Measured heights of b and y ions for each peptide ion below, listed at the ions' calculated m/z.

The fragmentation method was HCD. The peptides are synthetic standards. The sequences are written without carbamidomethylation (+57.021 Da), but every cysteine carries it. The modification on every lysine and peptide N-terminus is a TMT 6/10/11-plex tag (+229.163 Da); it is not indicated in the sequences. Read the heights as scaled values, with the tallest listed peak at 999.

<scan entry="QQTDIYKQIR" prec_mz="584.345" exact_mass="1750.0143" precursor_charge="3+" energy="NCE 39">
<peak_list>
<pt mz="175.12" intensity="360" ann="y_1"/>
<pt mz="288.20" intensity="50" ann="y_2"/>
<pt mz="358.23" intensity="200" ann="b_1"/>
<pt mz="387.26" intensity="30" ann="y_4 2+"/>
<pt mz="416.26" intensity="50" ann="y_3"/>
<pt mz="468.80" intensity="50" ann="y_5 2+"/>
<pt mz="486.29" intensity="150" ann="b_2"/>
<pt mz="525.34" intensity="999" ann="y_6 2+"/>
<pt mz="582.85" intensity="40" ann="y_7 2+"/>
<pt mz="587.34" intensity="60" ann="b_3"/>
<pt mz="633.37" intensity="70" ann="y_8 2+"/>
<pt mz="668.39" intensity="260" ann="b_7 2+"/>
<pt mz="697.40" intensity="170" ann="y_9 2+"/>
<pt mz="702.36" intensity="769" ann="b_4"/>
<pt mz="732.42" intensity="230" ann="b_8 2+"/>
<pt mz="773.52" intensity="30" ann="y_4"/>
<pt mz="788.96" intensity="220" ann="b_9 2+"/>
<pt mz="815.45" intensity="140" ann="b_5"/>
<pt mz="936.58" intensity="50" ann="y_5"/>
<pt mz="978.51" intensity="60" ann="b_6"/>
<pt mz="1164.69" intensity="30" ann="y_7"/>
<pt mz="1265.74" intensity="30" ann="y_8"/>
<pt mz="1393.80" intensity="30" ann="y_9"/>
</peak_list>
</scan>

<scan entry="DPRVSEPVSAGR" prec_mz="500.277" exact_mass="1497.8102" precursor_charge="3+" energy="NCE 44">
<peak_list>
<pt mz="175.12" intensity="130" ann="y_1"/>
<pt mz="232.14" intensity="20" ann="y_2"/>
<pt mz="293.67" intensity="10" ann="y_6 2+"/>
<pt mz="299.68" intensity="30" ann="b_3 2+"/>
<pt mz="303.18" intensity="30" ann="y_3"/>
<pt mz="345.20" intensity="999" ann="b_1"/>
<pt mz="390.21" intensity="90" ann="y_4"/>
<pt mz="457.25" intensity="40" ann="b_6 2+"/>
<pt mz="489.28" intensity="30" ann="y_5"/>
<pt mz="505.78" intensity="30" ann="b_7 2+"/>
<pt mz="529.29" intensity="20" ann="y_10 2+"/>
<pt mz="555.31" intensity="10" ann="b_8 2+"/>
<pt mz="577.82" intensity="360" ann="y_11 2+"/>
<pt mz="586.33" intensity="250" ann="y_6"/>
<pt mz="598.83" intensity="10" ann="b_9 2+"/>
<pt mz="715.37" intensity="20" ann="y_7"/>
<pt mz="802.41" intensity="70" ann="y_8"/>
<pt mz="901.47" intensity="70" ann="y_9"/>
</peak_list>
</scan>

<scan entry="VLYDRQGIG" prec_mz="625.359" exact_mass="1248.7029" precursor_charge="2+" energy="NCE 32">
<peak_list>
<pt mz="189.12" intensity="60" ann="y_2"/>
<pt mz="329.24" intensity="470" ann="b_1"/>
<pt mz="374.20" intensity="40" ann="y_4"/>
<pt mz="438.76" intensity="360" ann="b_5 2+"/>
<pt mz="442.32" intensity="300" ann="b_2"/>
<pt mz="502.79" intensity="100" ann="b_6 2+"/>
<pt mz="530.30" intensity="879" ann="y_5"/>
<pt mz="531.30" intensity="320" ann="b_7 2+"/>
<pt mz="587.84" intensity="210" ann="b_8 2+"/>
<pt mz="605.39" intensity="230" ann="b_3"/>
<pt mz="645.33" intensity="120" ann="y_6"/>
<pt mz="720.41" intensity="799" ann="b_4"/>
<pt mz="808.39" intensity="350" ann="y_7"/>
<pt mz="876.51" intensity="110" ann="b_5"/>
<pt mz="921.48" intensity="999" ann="y_8"/>
</peak_list>
</scan>

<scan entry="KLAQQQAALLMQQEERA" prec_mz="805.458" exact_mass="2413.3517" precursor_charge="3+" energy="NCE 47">
<peak_list>
<pt mz="246.16" intensity="410" ann="y_2"/>
<pt mz="294.22" intensity="549" ann="b_1 2+"/>
<pt mz="350.76" intensity="669" ann="b_2 2+"/>
<pt mz="375.20" intensity="400" ann="y_3"/>
<pt mz="386.28" intensity="909" ann="b_3 2+"/>
<pt mz="450.31" intensity="869" ann="b_4 2+"/>
<pt mz="504.24" intensity="100" ann="y_4"/>
<pt mz="514.34" intensity="879" ann="b_5 2+"/>
<pt mz="578.37" intensity="999" ann="b_6 2+"/>
<pt mz="587.43" intensity="799" ann="b_1"/>
<pt mz="613.88" intensity="470" ann="b_7 2+"/>
<pt mz="632.30" intensity="110" ann="y_5"/>
<pt mz="649.40" intensity="310" ann="b_8 2+"/>
<pt mz="700.51" intensity="320" ann="b_2"/>
<pt mz="760.36" intensity="80" ann="y_6"/>
<pt mz="771.55" intensity="240" ann="b_3"/>
<pt mz="891.40" intensity="140" ann="y_7"/>
<pt mz="899.61" intensity="260" ann="b_4"/>
<pt mz="1004.48" intensity="100" ann="y_8"/>
<pt mz="1027.67" intensity="150" ann="b_5"/>
<pt mz="1117.57" intensity="120" ann="y_9"/>
<pt mz="1188.60" intensity="130" ann="y_10"/>
<pt mz="1259.64" intensity="60" ann="y_11"/>
</peak_list>
</scan>

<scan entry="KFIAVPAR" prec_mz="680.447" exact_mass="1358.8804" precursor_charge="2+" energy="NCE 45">
<peak_list>
<pt mz="175.12" intensity="999" ann="y_1"/>
<pt mz="246.16" intensity="30" ann="y_2"/>
<pt mz="343.21" intensity="480" ann="y_3"/>
<pt mz="442.28" intensity="120" ann="y_4"/>
<pt mz="459.81" intensity="689" ann="b_4 2+"/>
<pt mz="509.35" intensity="120" ann="b_5 2+"/>
<pt mz="513.31" intensity="120" ann="y_5"/>
<pt mz="587.43" intensity="500" ann="b_1"/>
<pt mz="626.40" intensity="100" ann="y_6"/>
<pt mz="734.50" intensity="539" ann="b_2"/>
<pt mz="773.47" intensity="140" ann="y_7"/>
<pt mz="847.58" intensity="450" ann="b_3"/>
<pt mz="918.62" intensity="450" ann="b_4"/>
<pt mz="1017.69" intensity="120" ann="b_5"/>
</peak_list>
</scan>

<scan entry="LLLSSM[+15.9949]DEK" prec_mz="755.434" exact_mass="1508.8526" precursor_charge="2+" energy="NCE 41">
<peak_list>
<pt mz="343.25" intensity="999" ann="b_1"/>
<pt mz="376.28" intensity="350" ann="y_1"/>
<pt mz="456.34" intensity="809" ann="b_2"/>
<pt mz="505.32" intensity="509" ann="y_2"/>
<pt mz="569.42" intensity="370" ann="b_3"/>
<pt mz="620.35" intensity="130" ann="y_3"/>
<pt mz="656.45" intensity="170" ann="b_4"/>
<pt mz="743.49" intensity="80" ann="b_5"/>
</peak_list>
</scan>

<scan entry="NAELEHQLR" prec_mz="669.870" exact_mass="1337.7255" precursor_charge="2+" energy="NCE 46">
<peak_list>
<pt mz="175.12" intensity="999" ann="y_1"/>
<pt mz="288.20" intensity="110" ann="y_2"/>
<pt mz="344.21" intensity="320" ann="b_1"/>
<pt mz="415.25" intensity="220" ann="b_2"/>
<pt mz="416.26" intensity="410" ann="y_3"/>
<pt mz="462.24" intensity="100" ann="b_6 2+"/>
<pt mz="544.29" intensity="699" ann="b_3"/>
<pt mz="553.32" intensity="260" ann="y_4"/>
<pt mz="657.38" intensity="360" ann="b_4"/>
<pt mz="786.42" intensity="599" ann="b_5"/>
<pt mz="795.45" intensity="70" ann="y_6"/>
<pt mz="923.48" intensity="40" ann="b_6"/>
<pt mz="924.49" intensity="40" ann="y_7"/>
<pt mz="995.53" intensity="40" ann="y_8"/>
</peak_list>
</scan>

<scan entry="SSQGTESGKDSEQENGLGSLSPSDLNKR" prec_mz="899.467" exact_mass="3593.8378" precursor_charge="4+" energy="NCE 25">
<peak_list>
<pt mz="175.12" intensity="333" ann="y_1"/>
<pt mz="317.20" intensity="83" ann="b_1"/>
<pt mz="380.26" intensity="999" ann="y_4 2+"/>
<pt mz="529.81" intensity="333" ann="y_7 2+"/>
<pt mz="532.29" intensity="166" ann="b_3"/>
<pt mz="573.33" intensity="250" ann="y_8 2+"/>
<pt mz="660.86" intensity="166" ann="b_9 2+"/>
<pt mz="673.39" intensity="166" ann="y_10 2+"/>
<pt mz="701.90" intensity="250" ann="y_11 2+"/>
<pt mz="718.38" intensity="666" ann="b_10 2+"/>
<pt mz="758.44" intensity="83" ann="y_12 2+"/>
<pt mz="759.50" intensity="83" ann="y_4"/>
<pt mz="761.89" intensity="83" ann="b_11 2+"/>
<pt mz="786.95" intensity="166" ann="y_13 2+"/>
<pt mz="819.40" intensity="166" ann="b_6"/>
<pt mz="826.41" intensity="416" ann="b_12 2+"/>
<pt mz="843.97" intensity="166" ann="y_14 2+"/>
<pt mz="890.44" intensity="416" ann="b_13 2+"/>
</peak_list>
</scan>

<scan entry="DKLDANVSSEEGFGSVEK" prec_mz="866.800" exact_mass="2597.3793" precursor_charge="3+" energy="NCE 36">
<peak_list>
<pt mz="345.20" intensity="130" ann="b_1"/>
<pt mz="351.73" intensity="50" ann="b_2 2+"/>
<pt mz="376.28" intensity="719" ann="y_1"/>
<pt mz="465.79" intensity="779" ann="b_4 2+"/>
<pt mz="501.31" intensity="130" ann="b_5 2+"/>
<pt mz="505.32" intensity="370" ann="y_2"/>
<pt mz="558.33" intensity="999" ann="b_6 2+"/>
<pt mz="604.39" intensity="180" ann="y_3"/>
<pt mz="607.86" intensity="410" ann="b_7 2+"/>
<pt mz="651.38" intensity="360" ann="b_8 2+"/>
<pt mz="691.42" intensity="210" ann="y_4"/>
<pt mz="694.89" intensity="170" ann="b_9 2+"/>
<pt mz="748.44" intensity="639" ann="y_5"/>
<pt mz="759.41" intensity="310" ann="b_10 2+"/>
<pt mz="823.94" intensity="270" ann="b_11 2+"/>
<pt mz="852.45" intensity="380" ann="b_12 2+"/>
<pt mz="895.51" intensity="170" ann="y_6"/>
<pt mz="925.98" intensity="70" ann="b_13 2+"/>
<pt mz="930.57" intensity="170" ann="b_4"/>
<pt mz="952.53" intensity="430" ann="y_7"/>
<pt mz="954.49" intensity="70" ann="b_14 2+"/>
<pt mz="1001.60" intensity="60" ann="b_5"/>
<pt mz="1081.57" intensity="240" ann="y_8"/>
<pt mz="1115.65" intensity="210" ann="b_6"/>
<pt mz="1210.62" intensity="110" ann="y_9"/>
<pt mz="1214.71" intensity="120" ann="b_7"/>
<pt mz="1297.65" intensity="90" ann="y_10"/>
<pt mz="1384.68" intensity="170" ann="y_11"/>
</peak_list>
</scan>

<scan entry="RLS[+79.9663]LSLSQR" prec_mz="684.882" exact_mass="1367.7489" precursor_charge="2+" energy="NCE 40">
<peak_list>
<pt mz="175.12" intensity="999" ann="y_1"/>
<pt mz="303.18" intensity="160" ann="y_2"/>
<pt mz="386.27" intensity="549" ann="b_1"/>
<pt mz="390.21" intensity="120" ann="y_3"/>
<pt mz="499.36" intensity="120" ann="b_2"/>
<pt mz="503.29" intensity="140" ann="y_4"/>
<pt mz="590.33" intensity="160" ann="y_5"/>
<pt mz="703.41" intensity="290" ann="y_6"/>
</peak_list>
</scan>

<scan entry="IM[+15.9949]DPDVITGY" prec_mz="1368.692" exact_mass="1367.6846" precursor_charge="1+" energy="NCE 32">
<peak_list>
<pt mz="343.25" intensity="348" ann="b_1"/>
<pt mz="490.29" intensity="109" ann="b_2"/>
<pt mz="605.32" intensity="999" ann="b_3"/>
<pt mz="764.38" intensity="65" ann="y_7"/>
<pt mz="817.40" intensity="630" ann="b_5"/>
<pt mz="916.46" intensity="413" ann="b_6"/>
<pt mz="1029.55" intensity="304" ann="b_7"/>
<pt mz="1130.60" intensity="65" ann="b_8"/>
<pt mz="1187.62" intensity="43" ann="b_9"/>
</peak_list>
</scan>